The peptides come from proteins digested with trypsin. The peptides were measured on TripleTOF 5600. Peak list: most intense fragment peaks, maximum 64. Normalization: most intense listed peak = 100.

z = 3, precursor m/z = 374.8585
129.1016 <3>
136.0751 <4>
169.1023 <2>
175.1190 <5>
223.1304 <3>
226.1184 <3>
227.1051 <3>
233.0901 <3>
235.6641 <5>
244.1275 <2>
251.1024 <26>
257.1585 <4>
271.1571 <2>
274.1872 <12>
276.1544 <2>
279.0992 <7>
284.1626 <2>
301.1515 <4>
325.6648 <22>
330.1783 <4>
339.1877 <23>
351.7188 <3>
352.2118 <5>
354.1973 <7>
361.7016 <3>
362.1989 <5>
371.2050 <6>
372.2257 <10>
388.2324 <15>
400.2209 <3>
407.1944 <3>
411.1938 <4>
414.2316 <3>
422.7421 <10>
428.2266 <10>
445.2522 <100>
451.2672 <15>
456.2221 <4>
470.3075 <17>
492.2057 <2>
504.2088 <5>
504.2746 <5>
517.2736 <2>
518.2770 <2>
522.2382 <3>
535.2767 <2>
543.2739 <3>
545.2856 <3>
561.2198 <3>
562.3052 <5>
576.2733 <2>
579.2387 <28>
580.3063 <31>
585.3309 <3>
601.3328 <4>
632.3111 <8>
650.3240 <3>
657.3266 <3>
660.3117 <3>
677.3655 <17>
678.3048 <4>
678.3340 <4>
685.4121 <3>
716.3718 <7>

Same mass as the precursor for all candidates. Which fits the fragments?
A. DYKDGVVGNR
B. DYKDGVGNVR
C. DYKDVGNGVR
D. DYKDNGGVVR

Option B, DYKDGVGNVR. Matched b and y ions: 11 for A, 13 for B, 11 for C and 8 for D.

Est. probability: 0.99
Labelled peaks: [(136.0751, "immonium Y"), (175.1190, "y(1)+"), (223.1304, "y(4)++"), (251.1024, "a(2)+"), (257.1585, "y(2)-NH3+"), (274.1872, "y(2)+"), (279.0992, "b(2)+"), (301.1515, "int. KDG"), (371.2050, "y(3)-NH3+"), (388.2324, "y(3)+"), (400.2209, "int. KDGV"), (407.1944, "b(3)+"), (422.7421, "y(8)++"), (428.2266, "y(4)-NH3+"), (445.2522, "y(4)+"), (504.2088, "b(4)-H2O+"), (504.2746, "y(9)++"), (561.2198, "b(5)-H2O+"), (579.2387, "b(5)+"), (601.3328, "y(6)+"), (660.3117, "b(6)-H2O+"), (678.3048, "b(6)+"), (716.3718, "y(7)+")]